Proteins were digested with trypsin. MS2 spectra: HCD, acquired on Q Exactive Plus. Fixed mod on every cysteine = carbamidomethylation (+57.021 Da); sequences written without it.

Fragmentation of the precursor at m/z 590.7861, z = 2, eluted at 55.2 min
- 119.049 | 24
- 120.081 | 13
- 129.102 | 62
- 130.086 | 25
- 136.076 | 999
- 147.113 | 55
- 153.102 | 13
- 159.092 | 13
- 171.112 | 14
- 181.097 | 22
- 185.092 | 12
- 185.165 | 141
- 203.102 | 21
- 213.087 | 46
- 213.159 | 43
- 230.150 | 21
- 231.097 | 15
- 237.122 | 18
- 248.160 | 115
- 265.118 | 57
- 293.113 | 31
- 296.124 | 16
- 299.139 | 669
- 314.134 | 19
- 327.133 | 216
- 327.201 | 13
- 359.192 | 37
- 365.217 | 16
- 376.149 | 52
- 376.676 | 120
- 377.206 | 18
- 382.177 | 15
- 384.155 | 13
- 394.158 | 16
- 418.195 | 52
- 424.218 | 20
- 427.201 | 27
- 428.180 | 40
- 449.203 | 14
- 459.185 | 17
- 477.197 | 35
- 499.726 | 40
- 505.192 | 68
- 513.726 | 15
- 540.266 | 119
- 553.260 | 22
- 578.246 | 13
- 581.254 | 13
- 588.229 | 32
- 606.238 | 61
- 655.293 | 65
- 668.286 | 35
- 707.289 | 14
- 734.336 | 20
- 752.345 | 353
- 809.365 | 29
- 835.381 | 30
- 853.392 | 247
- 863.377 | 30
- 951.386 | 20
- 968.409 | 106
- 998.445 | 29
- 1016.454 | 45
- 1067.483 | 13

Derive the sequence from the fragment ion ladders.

The 2+ precursor ion, m/z 590.7861, has neutral mass 1179.558 Da.

With water plus a proton (19.018) as the starting point, the y ladder from the C-terminus reads:
y1 147.113: +128.095 = K
y(n) 424.218: +277.105 = a gap that may be N + Y (this step gives no order)
y(n) 553.260: +129.042 = E
y(n) 668.286: +115.026 = D
y(n) 968.409: +300.123 = a gap that may be H + Y, or N + W (this step gives no order)
y(n) 1067.483: +99.074 = V
Beyond the last y ion, up to the whole peptide (MH+): 113.08 = L/I

Start at 1.007 (a proton) and follow the b series from the N-terminus:
b2 213.159: +212.152 = a gap that may be L/I + V (this step gives no order)
b3 327.201: +114.042 = N

Between the cleavages of b 327.201 and y 668.286, by the precursor mass: 186.09 = W

What the steps support is LVNWDE<277.105>K; they leave the rest open. I and L are not distinguished.

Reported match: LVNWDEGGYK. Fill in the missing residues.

GGY weighs 277.106, for the gap of 277.105.
Whole peptide: calculated 1179.556 Da, measured 1179.558.

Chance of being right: 0.99
Peaks accounted for: 129.102 y1-H2O+; 130.086 y1-NH3+; 136.076 imm Y; 147.113 y1+; 159.092 imm W; 185.165 a2+; 213.159 b2+; 327.201 b3+; 424.218 y4+; 553.260 y5+; 668.286 y6+; 951.386 y8-NH3+; 968.409 y8+; 1016.454 b9-H2O+; 1067.483 y9+